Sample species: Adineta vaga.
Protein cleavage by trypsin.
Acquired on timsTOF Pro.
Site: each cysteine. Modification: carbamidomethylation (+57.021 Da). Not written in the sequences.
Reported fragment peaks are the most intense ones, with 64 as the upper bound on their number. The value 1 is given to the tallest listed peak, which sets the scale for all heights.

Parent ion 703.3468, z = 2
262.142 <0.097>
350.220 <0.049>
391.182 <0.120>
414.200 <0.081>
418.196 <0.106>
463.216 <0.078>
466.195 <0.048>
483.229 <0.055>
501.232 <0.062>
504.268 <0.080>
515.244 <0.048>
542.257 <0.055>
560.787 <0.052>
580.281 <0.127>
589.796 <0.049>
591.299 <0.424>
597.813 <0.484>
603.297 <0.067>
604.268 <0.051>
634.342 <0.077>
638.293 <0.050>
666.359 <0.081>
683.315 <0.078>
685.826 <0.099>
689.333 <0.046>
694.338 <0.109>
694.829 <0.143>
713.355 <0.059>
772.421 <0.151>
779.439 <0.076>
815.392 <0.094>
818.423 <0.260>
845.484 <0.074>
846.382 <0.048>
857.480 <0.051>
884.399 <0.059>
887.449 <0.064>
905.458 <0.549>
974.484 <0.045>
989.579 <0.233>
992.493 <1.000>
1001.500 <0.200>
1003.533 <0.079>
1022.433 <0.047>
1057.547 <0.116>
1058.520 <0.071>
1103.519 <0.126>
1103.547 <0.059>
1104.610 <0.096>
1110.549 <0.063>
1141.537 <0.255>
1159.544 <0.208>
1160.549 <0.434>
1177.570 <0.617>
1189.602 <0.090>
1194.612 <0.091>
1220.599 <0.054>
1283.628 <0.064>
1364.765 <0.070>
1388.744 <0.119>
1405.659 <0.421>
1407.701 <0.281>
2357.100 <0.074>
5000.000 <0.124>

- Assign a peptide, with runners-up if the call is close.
  DLGQSSNLSLEDK
Est. probability: 99%
Next best: none in contention

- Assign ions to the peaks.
  y2 at 262.142, y3 at 391.182, y4 at 504.268, y5 at 591.299, y7 at 818.423, y8 at 905.458, y9 at 992.493, y10^2 at 560.787, y11 at 1177.570, b4 at 414.200, b5 at 501.232, b8 at 815.392, y8-18 at 887.449, y9-18 at 974.484, y10-17 at 1103.519, y11-17 at 1160.549, y11-18^2 at 580.281, b5-18 at 483.229, precursor-18^2 at 694.338, precursor-17^2 at 694.829

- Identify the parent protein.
  Calx-beta domain-containing protein (EDS130_LOCUS12621, A0A814DNP9, Adineta ricciae), residues 261 to 273 (other genes whose proteins hold it: 2).

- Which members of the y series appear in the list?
  y2, y3, y4, y5, y7, y8, y9, y10 and y11.